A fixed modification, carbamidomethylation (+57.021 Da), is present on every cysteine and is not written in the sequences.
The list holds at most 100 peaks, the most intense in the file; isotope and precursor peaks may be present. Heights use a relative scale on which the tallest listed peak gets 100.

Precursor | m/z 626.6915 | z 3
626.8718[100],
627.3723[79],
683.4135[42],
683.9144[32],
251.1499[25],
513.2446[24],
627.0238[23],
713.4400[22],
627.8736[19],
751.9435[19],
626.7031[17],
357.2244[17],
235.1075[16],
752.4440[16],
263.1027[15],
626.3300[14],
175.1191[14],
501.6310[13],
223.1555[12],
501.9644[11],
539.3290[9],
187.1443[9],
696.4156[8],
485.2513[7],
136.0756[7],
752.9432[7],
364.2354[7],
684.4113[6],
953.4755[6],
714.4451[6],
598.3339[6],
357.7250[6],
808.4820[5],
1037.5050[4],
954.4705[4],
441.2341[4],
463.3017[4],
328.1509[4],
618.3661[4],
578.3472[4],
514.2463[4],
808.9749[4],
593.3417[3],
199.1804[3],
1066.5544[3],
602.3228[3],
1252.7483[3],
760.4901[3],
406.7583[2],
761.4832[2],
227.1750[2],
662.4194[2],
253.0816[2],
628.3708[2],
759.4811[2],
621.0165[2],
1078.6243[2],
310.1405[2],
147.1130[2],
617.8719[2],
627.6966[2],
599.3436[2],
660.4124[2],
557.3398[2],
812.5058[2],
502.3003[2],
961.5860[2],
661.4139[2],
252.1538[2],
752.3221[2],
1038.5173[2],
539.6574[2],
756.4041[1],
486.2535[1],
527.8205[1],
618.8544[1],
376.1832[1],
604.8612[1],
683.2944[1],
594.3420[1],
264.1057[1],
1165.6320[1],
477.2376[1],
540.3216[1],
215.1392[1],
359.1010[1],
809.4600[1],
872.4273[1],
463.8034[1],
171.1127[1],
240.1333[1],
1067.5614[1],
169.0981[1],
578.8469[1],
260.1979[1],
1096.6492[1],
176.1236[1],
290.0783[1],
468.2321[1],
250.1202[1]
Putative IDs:
- DFLHLPTEIVPATLRR, probability 99%
PTMs: none
Elemental formula: C86H140N24O23
Matched intensity: 56%
Backbone bonds with an ion: 10 of 15
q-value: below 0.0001
Source protein: Plectin/eS10 N-terminal domain-containing protein (NEMVEDRAFT_v1g239161, A7RLM9)
Location: 79-94
Observed mass: 1877.053 Da
Residues the ladder does not order: D1-F2, P11-R15
Peak assignments: int PA (169.0981), y1+ (175.1191), y1+ M+1 (176.1236), int TL-CO (187.1443), int TL (215.1392), int LH-CO (223.1555), a2+ (235.1075), int LH (251.1499), int LH M+1 (252.1538), b2+ (263.1027), b2+ M+1 (264.1057), int PTE-H2O (310.1405), int PTE (328.1509), y6++ (357.2244), y6++ M+1 (357.7250), int LHL (364.2354), b3+ (376.1832), y7++ (406.7583), int LPTE (441.2341), y8++ (463.3017), y8++ M+1 (463.8034), b8-H2O++ (468.2321), b8++ (477.2376), a4+ (485.2513), a4+ M+1 (486.2535), y13+++ (501.6310), y13+++ M+1 (501.9644), y13+++ M+2 (502.3003), b4+ (513.2446), b4+ M+1 (514.2463), y9++ (527.8205), y14+++ (539.3290), y10++ (578.3472), y10++ M+1 (578.8469), y11-H2O++ (617.8719), y11-NH3++ (618.3661), precursor-NH3+++ (621.0165), y12++ (683.4135), y12++ M+1 (683.9144), y12++ M+2 (684.4113), y6-NH3+ (696.4156), y6+ (713.4400), y6+ M+1 (714.4451), y13++ (751.9435), y13++ M+1 (752.4440), y13++ M+2 (752.9432), y14++ (808.4820), y7+ (812.5058), b8+ (953.4755), b8+ M+1 (954.4705), b9+ (1066.5544), b9+ M+1 (1067.5614), b10+ (1165.6320), y11+ (1252.7483)

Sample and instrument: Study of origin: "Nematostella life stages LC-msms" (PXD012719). Organism of origin: Nematostella vectensis. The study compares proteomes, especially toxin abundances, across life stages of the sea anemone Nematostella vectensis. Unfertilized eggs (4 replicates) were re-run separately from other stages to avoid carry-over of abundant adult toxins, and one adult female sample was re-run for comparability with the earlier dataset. Cleavage enzyme: trypsin. Peptides were fragmented with HCD and the spectra were recorded on Q Exactive.